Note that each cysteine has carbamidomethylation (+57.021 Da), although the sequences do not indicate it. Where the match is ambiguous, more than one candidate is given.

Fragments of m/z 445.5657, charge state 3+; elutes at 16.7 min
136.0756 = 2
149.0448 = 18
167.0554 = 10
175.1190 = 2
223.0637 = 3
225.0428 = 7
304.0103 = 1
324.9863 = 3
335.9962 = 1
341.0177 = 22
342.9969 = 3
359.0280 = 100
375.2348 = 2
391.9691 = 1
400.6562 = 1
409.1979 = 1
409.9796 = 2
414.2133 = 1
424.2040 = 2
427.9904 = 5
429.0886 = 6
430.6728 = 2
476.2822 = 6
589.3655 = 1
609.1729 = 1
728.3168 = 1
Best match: YLHCATITSLR 90%
Mods: only the fixed ones; Theoretical neutral mass: 1333.6813 Da; Precursor mass error: -4.5 ppm; Share of listed intensity explained: 7%; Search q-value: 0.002; From protein: Cyclin-I2 (CCNI2, Q6ZMN8); Protein positions: 191-201; Protein's organism: Homo sapiens; Order not shown by the fragments: Y1-H3, C4-T6, S9-L10
Interpreted peaks: y(1) (175.1190) | y(3) (375.2348) | y(4) (476.2822) | y(5) (589.3655) | b(3) (414.2133) | b(6)-H2O (728.3168) | Y immonium (136.0756)

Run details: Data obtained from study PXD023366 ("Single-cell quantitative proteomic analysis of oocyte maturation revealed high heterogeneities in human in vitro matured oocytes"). organism=Homo sapiens. Recorded for this sample: material: oocyte (single cell); time: germinal vesicle stage; treatment: none (immature). For digestion, trypsin was used. Spectra from Q Exactive HF, fragmentation method HCD.